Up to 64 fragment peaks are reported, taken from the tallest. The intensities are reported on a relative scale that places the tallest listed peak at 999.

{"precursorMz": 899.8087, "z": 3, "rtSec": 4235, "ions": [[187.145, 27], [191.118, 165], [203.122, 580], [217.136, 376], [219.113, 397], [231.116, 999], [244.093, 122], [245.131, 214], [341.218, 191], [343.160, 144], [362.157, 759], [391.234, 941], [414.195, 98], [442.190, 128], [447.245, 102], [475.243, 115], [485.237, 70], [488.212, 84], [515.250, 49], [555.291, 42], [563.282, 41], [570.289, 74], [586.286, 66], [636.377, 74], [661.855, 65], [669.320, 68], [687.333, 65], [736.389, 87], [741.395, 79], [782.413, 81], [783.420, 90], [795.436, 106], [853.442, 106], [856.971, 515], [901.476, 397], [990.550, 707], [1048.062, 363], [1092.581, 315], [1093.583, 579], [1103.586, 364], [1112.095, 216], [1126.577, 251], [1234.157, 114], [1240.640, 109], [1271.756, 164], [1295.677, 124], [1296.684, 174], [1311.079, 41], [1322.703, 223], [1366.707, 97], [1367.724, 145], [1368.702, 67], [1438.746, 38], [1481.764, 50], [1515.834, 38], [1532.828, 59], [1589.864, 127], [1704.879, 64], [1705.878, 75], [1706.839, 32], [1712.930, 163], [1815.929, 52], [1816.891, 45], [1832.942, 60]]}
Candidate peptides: {"MVMIQDGPLPTGADKPLRITGDPFK": "90%"}
Mods: none
Chemical formula: C120H197N31O35S2
Intensity explained: 58%
Backbone bonds with an ion: 9 of 24
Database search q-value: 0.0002
Source protein: Far upstream element (FUSE) binding protein 3 (Fubp3, Q3TIX6)
Organism: Mus musculus
Labelled peaks:
a2: 203.122
internal MI-CO: 217.136
b2: 231.116
internal QD: 244.093
internal MI: 245.131
b3: 362.157
y3: 391.234
internal PTGAD: 442.190
a4: 447.245
b4: 475.243
y5: 563.282
internal PTGADK: 570.289
y11++: 636.377
y16++: 856.971
y19++: 990.550
y20++: 1048.062
y21-NH3++: 1103.586
y21++: 1112.095
y23++: 1234.157
y11: 1271.756
y16: 1712.930

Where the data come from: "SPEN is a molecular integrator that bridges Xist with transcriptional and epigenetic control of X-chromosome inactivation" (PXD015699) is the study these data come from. Sample from Mus musculus. Sample conditions: material: nuclear extract; extract: GFP-trap immunoprecipitate. Digestion of the proteins employed trypsin. Run on Q Exactive HF-X, fragmented with HCD.